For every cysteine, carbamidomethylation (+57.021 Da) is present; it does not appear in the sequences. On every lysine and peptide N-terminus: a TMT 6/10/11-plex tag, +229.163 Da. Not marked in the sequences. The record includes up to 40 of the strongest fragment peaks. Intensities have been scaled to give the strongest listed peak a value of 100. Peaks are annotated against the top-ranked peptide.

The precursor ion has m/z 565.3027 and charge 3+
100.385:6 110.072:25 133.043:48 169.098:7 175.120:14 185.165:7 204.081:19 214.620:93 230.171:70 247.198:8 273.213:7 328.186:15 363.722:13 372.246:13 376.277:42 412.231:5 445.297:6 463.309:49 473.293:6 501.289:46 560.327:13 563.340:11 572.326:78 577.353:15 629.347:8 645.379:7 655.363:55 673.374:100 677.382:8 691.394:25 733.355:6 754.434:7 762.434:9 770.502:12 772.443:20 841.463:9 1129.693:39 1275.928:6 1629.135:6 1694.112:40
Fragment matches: {"376.277": "y1", "463.309": "y2", "577.353": "y3", "691.394": "y4", "762.434": "y5", "372.246": "b2", "501.289": "b3", "572.326": "b4", "673.374": "b5", "772.443": "b6", "445.297": "y2-H2O", "560.327": "y3-NH3", "655.363": "b5-H2O", "754.434": "b6-H2O", "273.213": "a1", "473.293": "a3", "645.379": "a5", "133.043": "Imm-C(cam)", "230.171": "intact tag"}
Interpretation: AAEATVCANNSK
Estimated probability: 99%
Elemental formula: C64[13C]8H122N18[15N]2O24S
Monoisotopic mass: 1692.8871 Da
Precursor error: -0.5 ppm
Share of listed intensity explained: 63%
Bond coverage: 10 of 11
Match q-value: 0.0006
From protein: GON-4-like protein (GON4L, Q3T8J9)
Position in protein: 2134-2145
Measured neutral mass: 1692.886 Da
Order not shown by the fragments: A1-A2

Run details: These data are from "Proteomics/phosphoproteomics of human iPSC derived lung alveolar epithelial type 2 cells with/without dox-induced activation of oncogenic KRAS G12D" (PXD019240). The origin of the sample is Homo sapiens. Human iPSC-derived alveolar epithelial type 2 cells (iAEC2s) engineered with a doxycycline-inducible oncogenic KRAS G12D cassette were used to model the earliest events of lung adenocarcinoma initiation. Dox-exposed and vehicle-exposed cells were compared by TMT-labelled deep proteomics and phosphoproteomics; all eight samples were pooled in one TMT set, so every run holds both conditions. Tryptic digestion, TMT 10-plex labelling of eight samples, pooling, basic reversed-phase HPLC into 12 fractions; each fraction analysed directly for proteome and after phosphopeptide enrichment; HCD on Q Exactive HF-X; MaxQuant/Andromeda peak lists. The sample: strain: iPSC line with NKX2-1 GFP and SFTPC tdTomato reporters; material: iPSC-derived alveolar epithelial type 2 cells; genotype: doxycycline-inducible KRAS G12D in AAVS1; extract: whole proteome; tmt mix: doxycycline vs vehicle. Digestion of the proteins employed trypsin. Instrument of acquisition: Q Exactive HF-X. Multiply charged fragments may be listed at their singly charged m/z, since the data were charge-deconvoluted.